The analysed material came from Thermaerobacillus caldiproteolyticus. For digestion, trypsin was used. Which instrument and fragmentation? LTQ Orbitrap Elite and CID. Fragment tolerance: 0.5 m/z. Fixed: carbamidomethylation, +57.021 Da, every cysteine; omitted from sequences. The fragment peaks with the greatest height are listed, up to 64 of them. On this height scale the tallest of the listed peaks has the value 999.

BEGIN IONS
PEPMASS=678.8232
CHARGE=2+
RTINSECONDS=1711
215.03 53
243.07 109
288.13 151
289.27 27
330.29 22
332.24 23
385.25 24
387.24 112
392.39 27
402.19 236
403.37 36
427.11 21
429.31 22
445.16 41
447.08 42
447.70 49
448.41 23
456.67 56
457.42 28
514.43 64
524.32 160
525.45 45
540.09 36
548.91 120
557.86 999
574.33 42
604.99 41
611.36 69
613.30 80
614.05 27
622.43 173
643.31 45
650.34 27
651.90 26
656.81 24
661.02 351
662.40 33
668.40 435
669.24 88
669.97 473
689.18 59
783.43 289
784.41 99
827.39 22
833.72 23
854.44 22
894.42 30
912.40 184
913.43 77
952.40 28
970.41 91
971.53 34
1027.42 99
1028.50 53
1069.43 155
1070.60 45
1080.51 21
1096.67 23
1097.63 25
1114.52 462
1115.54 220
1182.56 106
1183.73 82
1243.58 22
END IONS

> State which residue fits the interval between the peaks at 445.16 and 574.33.
Here the gap is 129.17, a match for glutamate (E) with its residue mass of 129.04.

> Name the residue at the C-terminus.
Arginine (R)

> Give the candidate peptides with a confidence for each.
LESDEDGSHVIR
ID confidence: 0.99

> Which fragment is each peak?
243.07 is b(2), 288.13 is y(2), 330.29 is b(3), 387.24 is y(3), 392.39 is y(7)^2, 427.11 is b(4)-18, 445.16 is b(4), 514.43 is y(9)^2, 524.32 is y(4), 525.45 is y(4)+i, 548.91 is y(10)-18^2, 557.86 is y(10)^2, 574.33 is b(5), 611.36 is y(5), 622.43 is y(11)^2, 650.34 is y(6)-18, 668.40 is y(6), 669.24 is y(6)+i, 669.97 is parent-18^2, 689.18 is b(6), 783.43 is y(7), 784.41 is y(7)+i, 894.42 is y(8)-18, 912.40 is y(8), 913.43 is y(8)+i, 952.40 is b(9)-18, 970.41 is b(9), 971.53 is b(9)+i, 1027.42 is y(9), 1028.50 is y(9)+i, 1069.43 is b(10), 1070.60 is b(10)+i, 1114.52 is y(10), 1115.54 is y(10)+i, 1182.56 is b(11), 1183.73 is b(11)+i, 1243.58 is y(11)

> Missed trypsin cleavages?
Missed cleavages: none.